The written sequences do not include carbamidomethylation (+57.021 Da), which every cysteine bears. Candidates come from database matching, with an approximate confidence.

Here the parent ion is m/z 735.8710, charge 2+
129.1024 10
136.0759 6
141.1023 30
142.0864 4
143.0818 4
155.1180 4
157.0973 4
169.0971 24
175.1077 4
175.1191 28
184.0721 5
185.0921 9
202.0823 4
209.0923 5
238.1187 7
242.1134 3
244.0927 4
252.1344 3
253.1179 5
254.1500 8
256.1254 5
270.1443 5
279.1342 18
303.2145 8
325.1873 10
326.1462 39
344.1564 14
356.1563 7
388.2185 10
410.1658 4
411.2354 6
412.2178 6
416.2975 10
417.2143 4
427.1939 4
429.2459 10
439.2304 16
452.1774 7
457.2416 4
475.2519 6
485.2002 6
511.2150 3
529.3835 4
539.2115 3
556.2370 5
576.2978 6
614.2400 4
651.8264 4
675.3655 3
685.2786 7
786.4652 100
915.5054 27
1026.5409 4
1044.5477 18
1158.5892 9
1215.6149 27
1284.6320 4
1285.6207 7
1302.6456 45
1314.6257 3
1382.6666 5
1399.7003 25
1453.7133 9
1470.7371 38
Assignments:
175.1191,y1 +R
303.2145,y2 +K
416.2975,y3 +L
529.3835,y4 +L
786.4652,y6 +PC
915.5054,y7 +E
1044.5477,y8 +E
1158.5892,y9 +N
1215.6149,y10 +G
1302.6456,y11 +S
651.8264,y11 2+
1399.7003,y12 +P
169.0971,b2 +AP
427.1939,b5 +SGN
556.2370,b6 +E
685.2786,b7 +E
1026.5409,y8-H2O
1284.6320,y11-H2O
1285.6207,y11-NH3
1382.6666,y12-NH3
238.1187,b3-H2O
410.1658,b5-NH3
539.2115,b6-NH3
141.1023,a2
1470.7371,precursor
157.0973,PS-CO internal
185.0921,PS internal
242.1134,PSG internal
244.0927,NE internal
356.1563,PSGN internal
485.2002,PSGNE internal
614.2400,PSGNEE internal
Peptide matches:
  APSGNEEPCLLKR, probability 99%
Mods: only the fixed ones
Matched intensity: 66%
Bonds covered: 11 of 12
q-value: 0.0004

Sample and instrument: The study's record names Homo sapiens and Mus musculus. Conditions of this sample: strain: C2 myotubes; material: myotube lysate pull-down eluate (gel band). The peptides result from digestion with trypsin. Spectra from Q Exactive. Where isotope peaks gave a fragment's charge, it was converted to its singly charged m/z.